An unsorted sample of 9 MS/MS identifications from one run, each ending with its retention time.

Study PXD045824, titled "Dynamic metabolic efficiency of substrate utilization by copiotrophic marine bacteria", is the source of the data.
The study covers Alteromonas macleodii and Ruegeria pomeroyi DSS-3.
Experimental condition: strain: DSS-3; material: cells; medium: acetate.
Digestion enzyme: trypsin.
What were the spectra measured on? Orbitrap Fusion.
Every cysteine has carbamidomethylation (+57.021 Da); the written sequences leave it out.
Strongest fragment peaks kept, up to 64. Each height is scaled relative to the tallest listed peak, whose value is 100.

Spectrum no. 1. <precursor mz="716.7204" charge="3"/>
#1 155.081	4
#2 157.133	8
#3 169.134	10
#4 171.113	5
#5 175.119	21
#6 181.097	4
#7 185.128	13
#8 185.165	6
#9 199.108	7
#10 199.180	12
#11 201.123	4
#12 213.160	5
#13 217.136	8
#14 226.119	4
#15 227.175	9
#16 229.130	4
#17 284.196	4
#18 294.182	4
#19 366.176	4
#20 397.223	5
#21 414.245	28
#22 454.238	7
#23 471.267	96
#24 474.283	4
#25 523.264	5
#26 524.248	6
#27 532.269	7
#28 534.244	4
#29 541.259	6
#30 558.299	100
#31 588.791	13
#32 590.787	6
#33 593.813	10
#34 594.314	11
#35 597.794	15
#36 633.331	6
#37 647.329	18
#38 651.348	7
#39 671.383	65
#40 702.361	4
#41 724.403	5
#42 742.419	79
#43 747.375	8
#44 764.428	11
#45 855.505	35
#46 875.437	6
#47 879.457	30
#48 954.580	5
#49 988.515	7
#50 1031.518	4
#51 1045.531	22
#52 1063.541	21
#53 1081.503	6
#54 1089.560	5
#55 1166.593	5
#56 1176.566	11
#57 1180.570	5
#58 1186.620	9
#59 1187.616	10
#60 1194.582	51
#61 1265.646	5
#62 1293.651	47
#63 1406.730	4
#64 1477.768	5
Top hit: LLETGHLDPSMVIALSGPAAR 99%
Peak identities:
int. GP 155.081
int. IA-CO 157.133
y1 175.119
int. IA 185.128
int. VI-CO 185.165
a2 199.180
int. LS 201.123
int. VI 213.160
int. GPA 226.119
b2 227.175
y2-NH3 229.130
int. VIA 284.196
int. HLD 366.176
y4-NH3 397.223
y4 414.245
y5-NH3 454.238
y5 471.267
b10-H2O^2+ 523.264
b10^2+ 532.269
y6 558.299
b11-H2O^2+ 588.791
b11^2+ 597.794
b6-H2O 633.331
b12^2+ 647.329
b6 651.348
y7 671.383
y8-H2O 724.403
y8 742.419
b7 764.428
y9 855.505
b8 879.457
y10 954.580
b10-H2O 1045.531
b10 1063.541
a11 1166.593
b11-H2O 1176.566
b11 1194.582
b12 1293.651
b13 1406.730
b14 1477.768
Eluted at 109.7 min

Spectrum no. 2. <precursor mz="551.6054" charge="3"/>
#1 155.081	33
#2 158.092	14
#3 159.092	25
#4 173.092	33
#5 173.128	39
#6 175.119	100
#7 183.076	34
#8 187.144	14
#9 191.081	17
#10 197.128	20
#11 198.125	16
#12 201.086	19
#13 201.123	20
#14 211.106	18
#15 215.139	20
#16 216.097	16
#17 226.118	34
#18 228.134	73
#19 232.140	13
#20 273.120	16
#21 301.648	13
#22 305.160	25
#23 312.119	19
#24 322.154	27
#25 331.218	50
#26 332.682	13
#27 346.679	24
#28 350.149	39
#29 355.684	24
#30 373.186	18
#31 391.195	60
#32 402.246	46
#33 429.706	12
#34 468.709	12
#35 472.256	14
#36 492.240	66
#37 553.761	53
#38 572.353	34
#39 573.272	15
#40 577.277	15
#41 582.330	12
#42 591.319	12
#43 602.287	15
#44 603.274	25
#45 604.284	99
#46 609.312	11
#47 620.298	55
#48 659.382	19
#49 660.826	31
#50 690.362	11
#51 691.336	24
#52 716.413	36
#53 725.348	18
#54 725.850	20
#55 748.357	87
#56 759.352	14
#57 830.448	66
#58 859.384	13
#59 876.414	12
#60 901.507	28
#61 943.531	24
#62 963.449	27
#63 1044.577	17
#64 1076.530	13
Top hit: VQYWLSQGAQTTDR 99%
Peak identities:
y1-NH3 158.092
imm(W) 159.092
y1 175.119
b2-NH3 211.106
b2 228.134
y2-NH3 273.120
y5-H2O^2+ 301.648
b3-H2O 373.186
b3 391.195
y8-H2O^2+ 429.706
y4 492.240
b4 577.277
y5-H2O 602.287
y5-NH3 603.274
y5 620.298
b5 690.362
y6 691.336
y7 748.357
y8-NH3 859.384
y8 876.414
y9 963.449
y10 1076.530
Eluted at 79.8 min

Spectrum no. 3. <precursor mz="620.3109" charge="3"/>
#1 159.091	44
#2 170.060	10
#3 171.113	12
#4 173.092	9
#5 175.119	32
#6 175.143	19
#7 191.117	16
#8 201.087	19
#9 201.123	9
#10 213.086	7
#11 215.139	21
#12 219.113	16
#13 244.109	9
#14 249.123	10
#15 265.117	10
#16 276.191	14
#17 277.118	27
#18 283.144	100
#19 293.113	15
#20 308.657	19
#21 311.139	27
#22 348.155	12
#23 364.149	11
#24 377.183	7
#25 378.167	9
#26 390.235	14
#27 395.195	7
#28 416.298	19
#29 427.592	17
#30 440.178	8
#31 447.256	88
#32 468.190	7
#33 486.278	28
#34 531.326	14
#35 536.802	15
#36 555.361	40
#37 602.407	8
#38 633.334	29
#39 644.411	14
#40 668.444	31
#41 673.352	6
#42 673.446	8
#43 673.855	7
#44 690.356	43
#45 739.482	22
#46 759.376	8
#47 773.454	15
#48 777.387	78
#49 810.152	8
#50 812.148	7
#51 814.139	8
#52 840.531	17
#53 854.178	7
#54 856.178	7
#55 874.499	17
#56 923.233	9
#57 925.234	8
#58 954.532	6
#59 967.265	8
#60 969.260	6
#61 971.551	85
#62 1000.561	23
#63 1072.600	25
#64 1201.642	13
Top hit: FYEAFETPTELDLKR 99%
Peak identities:
y1 175.119
a2 283.144
b2 311.139
int. EAF 348.155
int. YEA 364.149
int. FET 378.167
y3 416.298
b3 440.178
y8^2+ 486.278
y4 531.326
y9^2+ 536.802
y5 644.411
y6 773.454
y7 874.499
y8-NH3 954.532
y8 971.551
y9 1072.600
y10 1201.642
Eluted at 97.8 min

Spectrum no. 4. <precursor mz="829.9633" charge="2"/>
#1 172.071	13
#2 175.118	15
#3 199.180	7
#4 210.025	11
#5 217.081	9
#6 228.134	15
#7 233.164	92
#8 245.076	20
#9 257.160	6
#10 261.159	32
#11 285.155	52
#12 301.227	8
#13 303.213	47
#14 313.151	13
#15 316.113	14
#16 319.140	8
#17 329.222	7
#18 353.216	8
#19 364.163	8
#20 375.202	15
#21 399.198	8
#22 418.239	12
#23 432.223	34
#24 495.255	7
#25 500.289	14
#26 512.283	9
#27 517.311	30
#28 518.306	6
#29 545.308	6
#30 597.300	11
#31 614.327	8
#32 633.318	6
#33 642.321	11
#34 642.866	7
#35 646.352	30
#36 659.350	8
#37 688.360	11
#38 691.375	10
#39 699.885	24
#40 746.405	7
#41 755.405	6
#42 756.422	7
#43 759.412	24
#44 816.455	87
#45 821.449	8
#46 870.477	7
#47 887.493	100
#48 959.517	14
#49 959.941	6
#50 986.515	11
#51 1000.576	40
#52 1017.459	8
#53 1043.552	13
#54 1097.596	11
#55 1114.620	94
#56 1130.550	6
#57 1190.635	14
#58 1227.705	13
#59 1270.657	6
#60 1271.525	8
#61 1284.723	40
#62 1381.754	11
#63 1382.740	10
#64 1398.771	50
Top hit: FINGLNLAGIEVDRK 99%
Peak identities:
int. NG 172.071
int. IN 228.134
a2 233.164
b2 261.159
int. ING 285.155
y2 303.213
b3 375.202
int. NGLN 399.198
y3 418.239
b4 432.223
y4 517.311
b5 545.308
b6-NH3 642.321
y12^2+ 642.866
y5 646.352
b6 659.350
y13-NH3^2+ 691.375
y13^2+ 699.885
b7-NH3 755.405
y14^2+ 756.422
y7 816.455
precursor-NH3^2+ 821.449
y8 887.493
y9 1000.576
y10-NH3 1097.596
y10 1114.620
y11 1227.705
y12 1284.723
y13 1398.771
Eluted at 101.0 min

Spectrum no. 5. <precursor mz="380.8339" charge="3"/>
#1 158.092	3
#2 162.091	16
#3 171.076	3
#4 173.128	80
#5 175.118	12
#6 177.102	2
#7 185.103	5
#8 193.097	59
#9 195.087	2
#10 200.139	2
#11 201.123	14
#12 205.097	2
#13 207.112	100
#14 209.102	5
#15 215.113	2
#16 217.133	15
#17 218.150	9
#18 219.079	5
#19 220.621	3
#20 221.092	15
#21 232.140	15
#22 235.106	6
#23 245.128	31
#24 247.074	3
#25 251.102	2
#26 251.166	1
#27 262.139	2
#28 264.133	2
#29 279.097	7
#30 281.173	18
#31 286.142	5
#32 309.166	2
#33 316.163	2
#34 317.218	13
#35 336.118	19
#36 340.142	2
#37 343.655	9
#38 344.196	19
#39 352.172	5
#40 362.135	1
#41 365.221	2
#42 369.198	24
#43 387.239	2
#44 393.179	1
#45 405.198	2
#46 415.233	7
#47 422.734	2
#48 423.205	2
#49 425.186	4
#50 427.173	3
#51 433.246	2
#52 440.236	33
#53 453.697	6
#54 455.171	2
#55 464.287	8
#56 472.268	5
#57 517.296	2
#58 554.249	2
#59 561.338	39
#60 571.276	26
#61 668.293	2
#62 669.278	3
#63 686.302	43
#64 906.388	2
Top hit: SFGYDMAHGR 99%
Peak identities:
y1-NH3 158.092
y1 175.118
int. FG-CO 177.102
y3^2+ 185.103
int. GY-CO 193.097
int. HG 195.087
int. FG 205.097
a2 207.112
int. AH 209.102
y2-NH3 215.113
int. DM-CO 219.079
y4^2+ 220.621
int. GY 221.092
y2 232.140
b2 235.106
int. DM 247.074
int. YD-CO 251.102
a3 264.133
int. YD 279.097
y5^2+ 286.142
int. GYD 336.118
int. MAH 340.142
y6^2+ 343.655
y3-NH3 352.172
y3 369.198
y4-NH3 423.205
y7^2+ 425.186
y4 440.236
y8^2+ 453.697
int. DMAH 455.171
y5-NH3 554.249
y5 571.276
y6-H2O 668.293
y6-NH3 669.278
y6 686.302
y8 906.388
Eluted at 58.3 min

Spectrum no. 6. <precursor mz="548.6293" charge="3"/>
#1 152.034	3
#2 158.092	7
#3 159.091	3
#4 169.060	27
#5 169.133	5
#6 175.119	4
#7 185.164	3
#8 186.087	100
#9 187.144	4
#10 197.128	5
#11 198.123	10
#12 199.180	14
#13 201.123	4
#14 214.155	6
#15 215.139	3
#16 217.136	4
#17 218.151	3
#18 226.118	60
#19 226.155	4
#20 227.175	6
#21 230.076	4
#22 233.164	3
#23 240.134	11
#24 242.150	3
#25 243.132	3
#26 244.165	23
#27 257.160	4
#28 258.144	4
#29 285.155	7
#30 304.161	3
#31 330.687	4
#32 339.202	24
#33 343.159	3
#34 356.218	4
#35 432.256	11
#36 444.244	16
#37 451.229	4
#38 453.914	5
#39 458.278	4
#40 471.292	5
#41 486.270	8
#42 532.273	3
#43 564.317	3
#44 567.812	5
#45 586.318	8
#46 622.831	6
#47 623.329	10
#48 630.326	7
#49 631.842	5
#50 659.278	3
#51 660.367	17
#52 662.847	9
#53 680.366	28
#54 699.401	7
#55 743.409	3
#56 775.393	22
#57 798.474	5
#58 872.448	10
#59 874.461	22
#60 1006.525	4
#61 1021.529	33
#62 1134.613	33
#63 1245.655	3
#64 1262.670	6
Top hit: ANVPQLFVDLDREK 99%
Peak identities:
a2 158.092
b2-NH3 169.060
int. VP-CO 169.133
b2 186.087
int. VP 197.128
int. PQ-CO 198.123
int. QL-CO 214.155
int. PQ 226.118
int. QL 242.150
a3 257.160
y2-H2O 258.144
b3 285.155
y5^2+ 330.687
int. PQL 339.202
y3 432.256
y11^3+ 453.914
int. PQLF 486.270
y9^2+ 567.812
y10-H2O^2+ 622.831
y10-NH3^2+ 623.329
y10^2+ 631.842
y5 660.367
y11^2+ 680.366
y6 775.393
y7 874.461
y8 1021.529
y9 1134.613
y10-NH3 1245.655
y10 1262.670
Eluted at 102.3 min

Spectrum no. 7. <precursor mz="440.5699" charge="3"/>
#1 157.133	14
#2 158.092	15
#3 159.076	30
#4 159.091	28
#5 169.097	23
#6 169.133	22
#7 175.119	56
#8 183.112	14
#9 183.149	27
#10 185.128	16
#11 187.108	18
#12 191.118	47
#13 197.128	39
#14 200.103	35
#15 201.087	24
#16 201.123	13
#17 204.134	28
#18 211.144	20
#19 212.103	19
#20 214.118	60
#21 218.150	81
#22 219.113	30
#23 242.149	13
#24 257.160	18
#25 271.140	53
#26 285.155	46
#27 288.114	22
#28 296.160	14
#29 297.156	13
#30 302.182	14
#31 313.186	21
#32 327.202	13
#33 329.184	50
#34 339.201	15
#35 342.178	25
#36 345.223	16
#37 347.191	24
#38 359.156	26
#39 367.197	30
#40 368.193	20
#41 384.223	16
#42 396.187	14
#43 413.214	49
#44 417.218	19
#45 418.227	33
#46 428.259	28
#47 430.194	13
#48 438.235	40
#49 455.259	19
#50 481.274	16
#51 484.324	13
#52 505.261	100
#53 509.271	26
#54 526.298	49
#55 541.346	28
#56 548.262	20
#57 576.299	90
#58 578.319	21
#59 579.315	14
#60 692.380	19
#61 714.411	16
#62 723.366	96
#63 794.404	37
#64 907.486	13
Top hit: AAAAQLAFASAEAK 99%
Peak identities:
int. LA-CO 157.133
int. AS 159.076
int. LA 185.128
int. AF-CO 191.118
int. AQ 200.103
int. AE 201.087
y2-NH3 201.123
b3 214.118
y2 218.150
int. AF 219.113
int. QL 242.149
a4 257.160
int. AAQ 271.140
b4 285.155
int. AQL 313.186
y3-H2O 329.184
int. AAAQ 342.178
y3 347.191
int. ASAE 359.156
int. AAQL 384.223
b5-NH3 396.187
b5 413.214
y4 418.227
y5 505.261
b6-NH3 509.271
b6 526.298
y6 576.299
y7 723.366
y8 794.404
y9 907.486
Eluted at 74.7 min

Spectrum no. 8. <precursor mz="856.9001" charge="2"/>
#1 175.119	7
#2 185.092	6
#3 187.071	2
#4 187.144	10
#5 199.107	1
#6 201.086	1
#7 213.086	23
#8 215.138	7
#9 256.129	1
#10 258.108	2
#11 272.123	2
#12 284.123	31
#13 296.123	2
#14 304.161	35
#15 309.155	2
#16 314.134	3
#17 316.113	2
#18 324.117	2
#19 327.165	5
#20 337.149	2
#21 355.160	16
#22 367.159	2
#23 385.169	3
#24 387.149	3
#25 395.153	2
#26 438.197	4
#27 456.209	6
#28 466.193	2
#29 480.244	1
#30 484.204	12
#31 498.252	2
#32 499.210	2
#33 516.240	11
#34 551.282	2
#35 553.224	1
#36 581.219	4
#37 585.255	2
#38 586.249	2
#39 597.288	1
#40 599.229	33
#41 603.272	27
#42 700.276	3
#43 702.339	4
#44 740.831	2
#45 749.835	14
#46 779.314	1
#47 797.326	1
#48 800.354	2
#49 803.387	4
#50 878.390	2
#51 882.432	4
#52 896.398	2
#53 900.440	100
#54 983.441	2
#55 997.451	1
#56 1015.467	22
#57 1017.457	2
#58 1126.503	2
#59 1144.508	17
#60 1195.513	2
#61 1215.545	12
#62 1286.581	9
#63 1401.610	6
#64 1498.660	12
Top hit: ITPDAAEDPTVSPDER 99%
Peak identities:
y1 175.119
int. SP 185.092
int. DA 187.071
a2 187.144
int. TP 199.107
int. AE 201.086
int. PD 213.086
b2 215.138
int. DAA 258.108
int. AAE 272.123
int. PDA 284.123
int. TPD-H2O 296.123
y2 304.161
int. TPD 314.134
int. AED 316.113
int. PDAA 355.160
int. TPDA 385.169
int. DAAE 387.149
b5-H2O 480.244
int. PDAAE 484.204
b5 498.252
y4-NH3 499.210
y4 516.240
b6-H2O 551.282
y5-H2O 585.255
y5-NH3 586.249
int. PTVSPD 597.288
int. PDAAED 599.229
y5 603.272
y6 702.339
y14-H2O^2+ 740.831
y14^2+ 749.835
y15^2+ 800.354
y7 803.387
y8-H2O 882.432
y8 900.440
y9-H2O 997.451
y9 1015.467
y10-H2O 1126.503
y10 1144.508
y11 1215.545
y12 1286.581
y13 1401.610
y14 1498.660
Eluted at 59.4 min

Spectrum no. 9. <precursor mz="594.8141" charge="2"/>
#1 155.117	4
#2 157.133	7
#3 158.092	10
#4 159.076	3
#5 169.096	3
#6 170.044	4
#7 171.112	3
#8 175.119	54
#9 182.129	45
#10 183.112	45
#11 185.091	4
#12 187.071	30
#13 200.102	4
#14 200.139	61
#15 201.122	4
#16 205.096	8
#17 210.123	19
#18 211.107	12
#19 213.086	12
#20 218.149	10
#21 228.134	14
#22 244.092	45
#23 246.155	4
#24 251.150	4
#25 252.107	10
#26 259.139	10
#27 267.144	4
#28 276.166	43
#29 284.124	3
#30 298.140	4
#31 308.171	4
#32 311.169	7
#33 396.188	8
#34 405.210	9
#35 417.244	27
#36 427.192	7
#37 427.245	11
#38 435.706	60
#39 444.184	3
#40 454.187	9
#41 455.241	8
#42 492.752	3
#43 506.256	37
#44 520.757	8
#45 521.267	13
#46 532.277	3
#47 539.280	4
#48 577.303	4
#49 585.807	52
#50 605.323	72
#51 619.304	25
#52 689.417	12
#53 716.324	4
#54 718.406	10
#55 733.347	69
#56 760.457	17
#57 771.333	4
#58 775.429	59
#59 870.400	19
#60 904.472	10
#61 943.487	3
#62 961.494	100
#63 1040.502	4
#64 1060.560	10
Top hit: QVGEGIVTETR 99%
Peak identities:
y1-NH3 158.092
int. GE-CO 159.076
int. GI 171.112
y1 175.119
int. VT-H2O 183.112
int. GE 187.071
a2 200.139
int. VT 201.122
b2-H2O 210.123
b2-NH3 211.107
b2 228.134
int. GEG 244.092
y2-NH3 259.139
b3-H2O 267.144
y2 276.166
b4-H2O 396.188
y3 405.210
b5-NH3 454.187
y4 506.256
precursor-H2O^2+ 585.807
y5 605.323
y6 718.406
y7 775.429
y8 904.472
y9-H2O 943.487
y9 961.494
y10 1060.560
Likely interfering peptide: FGLHNSDIER/2 at m/z 594.29, with b2 205.096, y3 417.244, b4 455.241, y5 619.304, y6 733.347, y7 870.400
Eluted at 57.7 min